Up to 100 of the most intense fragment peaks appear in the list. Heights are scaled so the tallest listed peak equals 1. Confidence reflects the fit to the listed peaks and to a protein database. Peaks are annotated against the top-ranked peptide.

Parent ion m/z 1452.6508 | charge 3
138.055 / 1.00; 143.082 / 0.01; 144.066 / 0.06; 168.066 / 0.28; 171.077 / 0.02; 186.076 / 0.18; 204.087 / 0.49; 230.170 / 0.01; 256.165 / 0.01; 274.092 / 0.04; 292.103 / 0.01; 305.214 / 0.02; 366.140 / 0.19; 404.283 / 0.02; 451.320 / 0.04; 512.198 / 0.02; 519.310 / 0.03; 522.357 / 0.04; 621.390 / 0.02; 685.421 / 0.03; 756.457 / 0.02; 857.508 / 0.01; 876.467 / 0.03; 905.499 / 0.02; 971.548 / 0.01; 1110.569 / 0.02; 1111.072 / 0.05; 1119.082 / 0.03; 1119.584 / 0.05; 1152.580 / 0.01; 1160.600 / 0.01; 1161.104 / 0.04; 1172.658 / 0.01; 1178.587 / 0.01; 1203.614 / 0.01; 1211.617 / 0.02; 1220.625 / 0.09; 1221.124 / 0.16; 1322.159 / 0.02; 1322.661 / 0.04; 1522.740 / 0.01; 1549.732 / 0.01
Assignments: 451.320 y1 | 522.357 y2 | 685.421 y3 | 756.457 y4 | 857.508 y5 | 971.548 y6 | 404.283 b1 | 519.310 b2 | 876.467 b5 | 1152.580 b7 | 138.055 oxonium HexNAc fragment | 144.066 oxonium HexNAc fragment | 168.066 oxonium HexNAc-2H2O | 186.076 oxonium HexNAc-H2O | 204.087 oxonium HexNAc | 366.140 oxonium HexHexNAc | 512.198 oxonium HexHexNAcFuc | 1119.082 Y0 2+ | 1220.625 Y1 2+ | 1322.159 Y2 2+ | 305.214 whole tag | 1119.584 Y0 2+ iso1 | 1221.124 Y1 2+ iso1 | 1322.661 Y2 2+ iso1
Proposed sequence: [TMTpro]-VDLEDFENNTAYAK[TMTpro] carrying about 2118 Da of N-glycan of unsettled composition, taking the precursor as the M+1 isotope peak
Certainty: high, 90%
Not ruled out: nothing close
Precursor neutral mass: 4354.931 Da

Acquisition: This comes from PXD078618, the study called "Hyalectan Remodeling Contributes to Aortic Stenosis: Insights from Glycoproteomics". Source species: Homo sapiens. Conditions of this sample: material: aortic valve leaflet; extract: guanidine HCl extract, glycopeptide enriched (HILIC-Z); multiplexed groups: control valve, noncalcified and calcified regions of diseased valve, pooled reference. Cleavage enzyme: trypsin. MS2 spectra: HCD, acquired on Orbitrap Ascend.